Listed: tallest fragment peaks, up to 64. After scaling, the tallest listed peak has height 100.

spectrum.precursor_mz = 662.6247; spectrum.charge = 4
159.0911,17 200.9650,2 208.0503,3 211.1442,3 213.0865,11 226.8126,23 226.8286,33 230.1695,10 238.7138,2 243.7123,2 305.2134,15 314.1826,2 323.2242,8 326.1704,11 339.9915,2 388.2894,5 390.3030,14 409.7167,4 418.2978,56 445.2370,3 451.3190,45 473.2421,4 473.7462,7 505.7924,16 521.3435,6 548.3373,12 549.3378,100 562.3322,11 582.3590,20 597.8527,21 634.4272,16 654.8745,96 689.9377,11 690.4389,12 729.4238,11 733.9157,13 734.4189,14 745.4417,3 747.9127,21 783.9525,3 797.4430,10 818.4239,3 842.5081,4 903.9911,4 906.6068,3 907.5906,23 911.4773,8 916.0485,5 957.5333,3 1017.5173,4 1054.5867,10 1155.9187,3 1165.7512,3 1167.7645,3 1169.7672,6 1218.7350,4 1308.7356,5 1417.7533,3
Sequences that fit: {"(+304.21)-RAHNLNLANWVPDLFMK(+304.21)": "99%"}
Formula: C109[13C]14H193N29[15N]4O29S
Explained intensity: 41%
Cleavages seen: 11 of 16
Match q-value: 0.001
Protein match: Ribonucleoside-diphosphate reductase (nrdA, Q6MLM3)
Residues: 325-341
Precursor neutral mass: 2646.470 Da
Order not shown by the fragments: R1-N6
Peak labels:
654.8745	b9 2+
451.3190	y1
597.8527	b8 2+
747.9127	b10 2+
582.3590	y2
159.0911	imm. W
505.7924	b6 2+
305.2134	whole tag
562.3322	b7 2+
729.4238	y3
326.1704	int(PDL)
1054.5867	y6
797.4430	b11 2+
1308.7356	b9
842.5081	y4
957.5333	y5

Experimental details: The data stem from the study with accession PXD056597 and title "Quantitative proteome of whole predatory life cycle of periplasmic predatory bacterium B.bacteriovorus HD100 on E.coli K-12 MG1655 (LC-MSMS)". The sample material stems from Bdellovibrio bacteriovorus HD100. Sample details: strain: HD100 and K-12 MG1655; material: cell pellet; genotype: wild type; medium: Ca/HEPES buffer. Digestion was done with trypsin. What were the spectra measured on? Orbitrap Fusion Lumos.